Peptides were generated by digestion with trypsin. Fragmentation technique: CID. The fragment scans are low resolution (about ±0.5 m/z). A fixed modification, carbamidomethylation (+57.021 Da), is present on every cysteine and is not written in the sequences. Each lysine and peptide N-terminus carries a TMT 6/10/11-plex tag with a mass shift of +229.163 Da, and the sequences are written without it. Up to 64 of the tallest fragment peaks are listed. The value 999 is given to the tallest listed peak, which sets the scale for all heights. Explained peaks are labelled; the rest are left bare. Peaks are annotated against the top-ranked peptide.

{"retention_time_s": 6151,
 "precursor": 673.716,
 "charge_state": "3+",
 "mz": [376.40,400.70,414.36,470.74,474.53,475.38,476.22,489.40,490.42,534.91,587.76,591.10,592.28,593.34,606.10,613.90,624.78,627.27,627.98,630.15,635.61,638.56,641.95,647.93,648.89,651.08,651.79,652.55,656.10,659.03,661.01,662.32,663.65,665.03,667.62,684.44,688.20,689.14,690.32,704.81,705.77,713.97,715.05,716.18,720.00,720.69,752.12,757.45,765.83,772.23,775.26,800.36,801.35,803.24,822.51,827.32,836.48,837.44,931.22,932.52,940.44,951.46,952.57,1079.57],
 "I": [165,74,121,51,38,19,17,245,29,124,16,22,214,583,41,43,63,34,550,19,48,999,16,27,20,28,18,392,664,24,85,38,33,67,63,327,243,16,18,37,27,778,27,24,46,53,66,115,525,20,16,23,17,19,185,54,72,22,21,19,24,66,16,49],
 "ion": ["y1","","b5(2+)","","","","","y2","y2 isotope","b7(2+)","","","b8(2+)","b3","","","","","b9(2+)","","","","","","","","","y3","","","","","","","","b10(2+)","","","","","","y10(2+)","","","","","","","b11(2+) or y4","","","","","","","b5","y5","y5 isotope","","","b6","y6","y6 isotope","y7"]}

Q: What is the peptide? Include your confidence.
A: FSEPHLQDALYLK (confidence 99%)

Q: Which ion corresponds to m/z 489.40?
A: m/z 489.40 represents y2, namely the last 2 residues (LK), charge 1+.

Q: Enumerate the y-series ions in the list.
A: y1, y2, y3, y5, y6, y7 and y10.

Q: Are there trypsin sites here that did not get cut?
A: Missed sites: 0.